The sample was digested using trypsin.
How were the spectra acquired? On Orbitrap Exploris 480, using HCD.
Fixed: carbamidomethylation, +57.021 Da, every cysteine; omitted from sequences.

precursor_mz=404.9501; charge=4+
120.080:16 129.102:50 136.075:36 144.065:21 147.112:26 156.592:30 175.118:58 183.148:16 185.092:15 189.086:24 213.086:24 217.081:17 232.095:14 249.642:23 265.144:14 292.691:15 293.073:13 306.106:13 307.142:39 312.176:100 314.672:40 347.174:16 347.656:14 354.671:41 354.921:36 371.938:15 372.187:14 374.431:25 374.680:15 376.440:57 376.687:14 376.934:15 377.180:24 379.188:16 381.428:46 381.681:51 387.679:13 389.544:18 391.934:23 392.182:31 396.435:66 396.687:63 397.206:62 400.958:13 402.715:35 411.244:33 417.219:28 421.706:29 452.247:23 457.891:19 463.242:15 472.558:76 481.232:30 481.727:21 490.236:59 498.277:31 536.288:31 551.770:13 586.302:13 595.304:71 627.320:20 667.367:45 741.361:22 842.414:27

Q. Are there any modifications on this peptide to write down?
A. Negative.

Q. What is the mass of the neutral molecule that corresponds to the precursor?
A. First m/z − 1.00728, then × 4: 1615.771 Da.

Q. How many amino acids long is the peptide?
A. It contains 14 residues.

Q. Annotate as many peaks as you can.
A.
ion	m/z
y1 +R	175.118
y2 +H	312.176
y2(2+)	156.592
y3 +V	411.244
y4 +S	498.277
y4(2+)	249.642
y5 +E	627.320
y6 +N	741.361
y7 +T	842.414
y7(2+)	421.706
y8(2+) +H	490.236
y10(2+) +PI	595.304
y10(3+)	397.206
y13(4+) +PDT	376.440
y8-H2O(2+)	481.232
y8-NH3(2+)	481.727
y10-H2O(2+)	586.302
y13(4+) isotope	376.687
y13(4+) 2nd isotope	376.934

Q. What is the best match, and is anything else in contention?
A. {"NPDTPIHTNESVHR": "high"}